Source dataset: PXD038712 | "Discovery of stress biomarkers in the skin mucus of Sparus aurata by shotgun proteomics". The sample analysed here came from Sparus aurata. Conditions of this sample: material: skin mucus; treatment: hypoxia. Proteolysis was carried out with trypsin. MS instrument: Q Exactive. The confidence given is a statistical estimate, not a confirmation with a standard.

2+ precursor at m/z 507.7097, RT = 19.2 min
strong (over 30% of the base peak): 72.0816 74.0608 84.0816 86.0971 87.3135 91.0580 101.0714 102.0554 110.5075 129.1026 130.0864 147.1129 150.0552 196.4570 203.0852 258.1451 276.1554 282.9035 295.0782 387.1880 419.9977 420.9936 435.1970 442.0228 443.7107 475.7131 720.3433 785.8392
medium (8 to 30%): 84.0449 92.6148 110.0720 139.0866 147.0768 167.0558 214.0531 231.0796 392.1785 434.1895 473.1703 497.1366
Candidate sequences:
- M(ox)M(ox)SDLEEK [secure]
Monoisotopic mass: 1013.4045 Da | Bonds covered: 5 of 7 | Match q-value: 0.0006 | Protein match: Desmoplakin (DSP, A0A671Y523) | Protein positions: 316-323 | Taxon: Sparus aurata
Explained peaks:
mz,ion
84.0449,Imm-E-H2O
84.0816,Imm-K-NH3
86.0971,Imm-L/I
102.0554,Imm-E
129.1026,y1-H2O
130.0864,y1-NH3
147.1129,y1
231.0796,b2-CH4SO
258.1451,y2-H2O
276.1554,y2
295.0782,b2
387.1880,y3-H2O
434.1895,y7++
475.7131,p-CH4SO++
497.1366,b4
720.3433,y6